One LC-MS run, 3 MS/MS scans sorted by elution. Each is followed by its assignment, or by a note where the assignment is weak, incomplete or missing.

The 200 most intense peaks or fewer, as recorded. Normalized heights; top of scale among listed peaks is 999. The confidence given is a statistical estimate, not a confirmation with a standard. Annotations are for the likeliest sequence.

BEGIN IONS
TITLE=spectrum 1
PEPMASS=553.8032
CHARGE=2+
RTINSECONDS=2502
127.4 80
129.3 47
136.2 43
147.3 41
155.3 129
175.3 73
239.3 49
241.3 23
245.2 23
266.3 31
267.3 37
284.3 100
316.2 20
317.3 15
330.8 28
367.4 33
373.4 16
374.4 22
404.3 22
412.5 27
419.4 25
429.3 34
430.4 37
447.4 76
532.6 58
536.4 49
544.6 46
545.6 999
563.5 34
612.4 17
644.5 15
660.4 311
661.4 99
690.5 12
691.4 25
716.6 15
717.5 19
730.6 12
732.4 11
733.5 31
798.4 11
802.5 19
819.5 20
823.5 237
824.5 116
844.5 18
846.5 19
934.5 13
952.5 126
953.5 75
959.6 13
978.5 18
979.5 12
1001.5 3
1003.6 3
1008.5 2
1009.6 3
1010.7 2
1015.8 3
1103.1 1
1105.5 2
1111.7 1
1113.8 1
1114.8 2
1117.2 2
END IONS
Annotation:
ion	m/z
a1	127.4
immonium Y	136.2
b1	155.3
y1	175.3
b2-18	266.3
b2-17	267.3
b2	284.3
y6^2+	330.8
y7^2+	412.5
a3	419.4
b3-18	429.3
b3-17	430.4
b3	447.4
y5	563.5
y6	660.4
y6 13C	661.4
y7	823.5
y7 13C	824.5
y8	952.5
y8 13C	953.5
ID: (+26.02)-KEYPGAFIR, probability 0.85
Modified residues: an acetaldehyde adduct on the N-terminus | Theoretical neutral mass: 1105.5920 Da | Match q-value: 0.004 | Precursor neutral mass: 1105.592 Da | Residues the ladder does not order: G5-I8

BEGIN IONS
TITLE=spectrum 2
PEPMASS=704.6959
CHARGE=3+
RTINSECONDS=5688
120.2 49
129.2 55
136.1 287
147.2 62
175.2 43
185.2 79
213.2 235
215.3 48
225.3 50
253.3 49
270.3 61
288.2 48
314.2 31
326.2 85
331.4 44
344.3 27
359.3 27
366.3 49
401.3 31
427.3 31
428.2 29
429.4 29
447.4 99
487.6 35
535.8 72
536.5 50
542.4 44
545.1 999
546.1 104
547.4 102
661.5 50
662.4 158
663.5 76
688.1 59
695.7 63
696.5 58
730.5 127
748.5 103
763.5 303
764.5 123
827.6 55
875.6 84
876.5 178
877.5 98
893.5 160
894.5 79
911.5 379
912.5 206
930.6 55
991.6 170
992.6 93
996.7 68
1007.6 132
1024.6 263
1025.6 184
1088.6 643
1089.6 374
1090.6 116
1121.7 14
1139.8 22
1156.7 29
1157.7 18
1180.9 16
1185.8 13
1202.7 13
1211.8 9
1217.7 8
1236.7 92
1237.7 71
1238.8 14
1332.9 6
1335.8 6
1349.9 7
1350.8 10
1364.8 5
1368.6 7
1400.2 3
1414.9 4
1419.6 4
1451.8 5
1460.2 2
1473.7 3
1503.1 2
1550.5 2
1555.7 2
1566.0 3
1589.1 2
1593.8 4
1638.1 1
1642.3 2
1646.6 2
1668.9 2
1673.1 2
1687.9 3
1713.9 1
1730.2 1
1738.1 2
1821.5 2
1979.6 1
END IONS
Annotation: no ion series assigned
ID: no confident match
Precursor neutral mass: 2111.066 Da

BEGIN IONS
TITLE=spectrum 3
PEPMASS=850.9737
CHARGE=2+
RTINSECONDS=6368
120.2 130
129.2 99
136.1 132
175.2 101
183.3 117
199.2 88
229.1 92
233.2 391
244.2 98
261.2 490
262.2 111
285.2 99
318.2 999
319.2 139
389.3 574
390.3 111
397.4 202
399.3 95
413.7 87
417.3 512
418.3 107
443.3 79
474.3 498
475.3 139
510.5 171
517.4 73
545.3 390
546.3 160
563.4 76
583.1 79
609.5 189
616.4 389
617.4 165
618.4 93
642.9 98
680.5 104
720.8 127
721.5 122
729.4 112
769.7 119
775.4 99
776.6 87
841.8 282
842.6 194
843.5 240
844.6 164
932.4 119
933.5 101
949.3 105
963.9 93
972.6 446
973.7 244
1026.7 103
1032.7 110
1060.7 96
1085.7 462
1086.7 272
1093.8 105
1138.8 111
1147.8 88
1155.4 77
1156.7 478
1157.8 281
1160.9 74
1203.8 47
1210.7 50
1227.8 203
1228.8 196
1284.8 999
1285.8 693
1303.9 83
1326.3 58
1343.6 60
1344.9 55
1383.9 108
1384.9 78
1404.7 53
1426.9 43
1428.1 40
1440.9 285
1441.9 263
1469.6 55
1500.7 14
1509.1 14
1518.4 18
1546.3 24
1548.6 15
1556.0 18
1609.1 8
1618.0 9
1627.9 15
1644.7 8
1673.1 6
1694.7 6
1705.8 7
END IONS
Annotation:
ion	m/z
y1-18	129.2
immonium Y	136.1
a2	233.2
b2-17	244.2
b2	261.2
b3	318.2
a4	389.3
y3	397.4
b4-18	399.3
b4	417.3
b4 13C	418.3
b5	474.3
b5 13C	475.3
y4	510.5
a6	517.4
b6	545.3
b6 13C	546.3
y5	609.5
b7	616.4
b7 13C	617.4
y12^2+	642.9
y6	680.5
b8	729.4
y7	843.5
y7 13C	844.6
y8	972.6
y8 13C	973.7
y9	1085.7
y9 13C	1086.7
y10-18	1138.8
y10	1156.7
y10 13C	1157.8
y11-17	1210.7
y11	1227.8
y11 13C	1228.8
y12	1284.8
y12 13C	1285.8
y13	1383.9
y13 13C	1384.9
y14	1440.9
b14	1441.9
ID: (+26.02)-YAGVGAAIEYAVLHLK, probability 0.90
Modified residues: an acetaldehyde adduct on the N-terminus | Theoretical neutral mass: 1699.9297 Da | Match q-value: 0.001 | Precursor neutral mass: 1699.933 Da | Residues the ladder does not order: Y1-A2, L15-K16

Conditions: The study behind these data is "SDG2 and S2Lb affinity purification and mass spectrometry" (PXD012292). Organism of origin: Arabidopsis thaliana. Conditions of this sample: material: seedlings; time: 10 days old. The protease used was trypsin. MS/MS acquired on Orbitrap Fusion. Fragments were measured at unit resolution, so match them within 0.5 m/z.